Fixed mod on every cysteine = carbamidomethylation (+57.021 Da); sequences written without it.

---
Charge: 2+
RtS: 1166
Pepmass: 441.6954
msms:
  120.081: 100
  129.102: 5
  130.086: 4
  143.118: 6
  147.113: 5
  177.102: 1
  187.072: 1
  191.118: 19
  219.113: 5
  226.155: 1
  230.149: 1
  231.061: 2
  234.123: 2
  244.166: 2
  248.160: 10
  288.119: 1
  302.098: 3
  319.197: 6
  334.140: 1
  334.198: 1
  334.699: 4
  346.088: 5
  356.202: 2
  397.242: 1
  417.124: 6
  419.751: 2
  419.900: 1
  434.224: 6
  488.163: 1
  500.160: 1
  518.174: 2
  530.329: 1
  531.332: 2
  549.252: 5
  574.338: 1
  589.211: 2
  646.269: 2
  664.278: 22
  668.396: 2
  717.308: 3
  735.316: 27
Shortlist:
  FADDDATK | 0.99
Modified residues: none; Theoretical neutral mass: 881.3767 Da; Explained intensity: 87%; Measured neutral mass: 881.376 Da
Fragment annotation:
ion	m/z
immonium F	120.081
y7	735.316
y6	664.278
a2	191.118
y2	248.160
y3	319.197
int. ADDD	417.124
y4	434.224
y1-H2O	129.102
b2	219.113
y5	549.252
y1	147.113
int. DDD	346.088
y1-NH3	130.086
int. ADD	302.098
y7-H2O	717.308
int. DD	231.061
y6-H2O	646.269
int. AD	187.072
y2-H2O	230.149
b3	334.140
int. DAT	288.119

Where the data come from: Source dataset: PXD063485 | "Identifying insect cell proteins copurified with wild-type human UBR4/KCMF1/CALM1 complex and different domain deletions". The sample is from Trichoplusia ni. enzyme=trypsin. Note that the data were acquired on Orbitrap Exploris 480 with HCD fragmentation.